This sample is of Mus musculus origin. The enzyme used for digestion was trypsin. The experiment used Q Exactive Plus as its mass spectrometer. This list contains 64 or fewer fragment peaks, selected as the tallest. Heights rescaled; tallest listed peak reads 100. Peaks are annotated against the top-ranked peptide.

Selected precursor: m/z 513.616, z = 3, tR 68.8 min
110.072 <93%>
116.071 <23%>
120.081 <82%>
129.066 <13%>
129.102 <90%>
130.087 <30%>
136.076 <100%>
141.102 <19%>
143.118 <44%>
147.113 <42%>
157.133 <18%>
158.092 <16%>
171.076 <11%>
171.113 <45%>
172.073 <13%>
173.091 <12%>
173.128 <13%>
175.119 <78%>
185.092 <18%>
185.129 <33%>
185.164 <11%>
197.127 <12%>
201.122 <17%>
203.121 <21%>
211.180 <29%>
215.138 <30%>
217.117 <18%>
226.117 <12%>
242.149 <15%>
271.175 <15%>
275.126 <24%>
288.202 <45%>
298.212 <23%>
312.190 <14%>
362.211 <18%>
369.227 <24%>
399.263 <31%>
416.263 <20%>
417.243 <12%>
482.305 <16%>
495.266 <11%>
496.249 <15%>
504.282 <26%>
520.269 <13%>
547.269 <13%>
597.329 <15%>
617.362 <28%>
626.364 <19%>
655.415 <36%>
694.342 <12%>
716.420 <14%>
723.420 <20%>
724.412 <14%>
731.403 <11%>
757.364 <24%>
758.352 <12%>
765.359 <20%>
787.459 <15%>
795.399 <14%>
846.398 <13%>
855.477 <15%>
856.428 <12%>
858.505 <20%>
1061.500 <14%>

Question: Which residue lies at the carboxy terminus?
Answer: Lysine, K.

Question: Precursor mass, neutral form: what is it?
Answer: In daltons, 1537.826, from (m/z − 1.00728) × 3.

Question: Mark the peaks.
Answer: y1 +K = 147.11; y4 +GNV = 417.24; y5 +S = 504.28; y6 +L = 617.36; y7 +V = 716.42; y8 +A = 787.46; y9 +A = 858.51; b2 +NG = 172.07; y1-H2O = 129.10; y1-NH3 = 130.09; Imm-H = 110.07

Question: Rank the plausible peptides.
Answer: {"NGTSALHAAVLSGNVK": "99%"}

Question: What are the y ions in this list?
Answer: y1, y4, y5, y6, y7, y8 and y9.

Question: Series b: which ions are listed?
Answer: b2.